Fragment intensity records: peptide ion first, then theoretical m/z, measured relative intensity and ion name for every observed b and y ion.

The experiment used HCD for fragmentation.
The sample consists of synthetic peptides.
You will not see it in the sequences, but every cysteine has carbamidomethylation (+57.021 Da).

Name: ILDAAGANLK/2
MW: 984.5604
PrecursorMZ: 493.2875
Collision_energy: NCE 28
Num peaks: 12
227.175 25 b2
342.202 10 b3
374.240 3 y3
413.239 2 b4
436.745 2 y9(2+)
445.277 2 y4
484.277 1 b5
502.298 15 y5
573.336 16 y6
644.373 18 y7
759.400 100 y8
872.484 22 y9

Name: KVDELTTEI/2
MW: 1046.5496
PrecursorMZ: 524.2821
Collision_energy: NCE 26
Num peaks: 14
132.102 66 y1
228.171 1 b2
261.145 14 y2
343.198 4 b3
343.690 1 b6(2+)
362.192 10 y3
458.735 2 b8(2+)
463.240 5 y4
472.240 7 b4
576.324 1 y5
585.324 24 b5
686.372 30 b6
787.420 43 b7
916.462 100 b8

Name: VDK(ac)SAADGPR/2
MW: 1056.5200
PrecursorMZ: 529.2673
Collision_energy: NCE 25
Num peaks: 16
215.103 15 b2
272.172 4 y2
329.193 32 y3
385.208 46 b3
422.220 78 y8(2+)
444.220 17 y4
472.240 11 b4
479.733 43 y9(2+)
515.257 34 y5
543.277 6 b5
586.294 46 y6
614.314 4 b6
673.326 100 y7
729.341 6 b7
843.432 32 y8
958.459 21 y9

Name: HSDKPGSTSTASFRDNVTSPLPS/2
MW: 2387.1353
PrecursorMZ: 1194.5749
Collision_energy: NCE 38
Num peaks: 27
203.103 83 y2
225.098 100 b2
316.187 4 y3
340.125 50 b3
413.239 4 y4
468.220 36 b4
565.273 3 b5
622.294 3 b6
810.374 3 b8
844.885 2 b16(2+)
894.419 2 b17(2+)
944.943 3 b18(2+)
1025.016 4 y20(2+)
1036.985 2 b20(2+)
1069.491 2 b11
1085.559 3 y10
1093.527 4 b21(2+)
1232.627 3 y11
1319.659 6 y12
1390.696 7 y13
1491.744 4 y14
1574.719 2 b15
1578.776 6 y15
1679.823 4 y16
1766.856 4 y17
1823.877 5 y18
1920.930 28 y19

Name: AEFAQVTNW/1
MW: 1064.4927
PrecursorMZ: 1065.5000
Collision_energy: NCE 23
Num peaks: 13
201.087 1 b2
319.140 4 y2
348.155 9 b3
419.193 12 b4
420.188 5 y3
519.256 13 y4
547.251 39 b5
646.320 100 b6
647.315 18 y5
718.352 7 y6
747.367 43 b7
861.410 29 b8
865.420 8 y7

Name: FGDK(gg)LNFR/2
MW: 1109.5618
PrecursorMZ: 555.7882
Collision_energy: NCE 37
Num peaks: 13
175.119 45 y1
205.097 17 b2
320.124 8 b3
322.187 26 y2
396.230 7 y5(2+)
436.230 69 y3
453.743 10 y6(2+)
549.314 100 y4
562.262 5 b4
789.389 4 b6
791.452 42 y5
906.479 46 y6
963.501 70 y7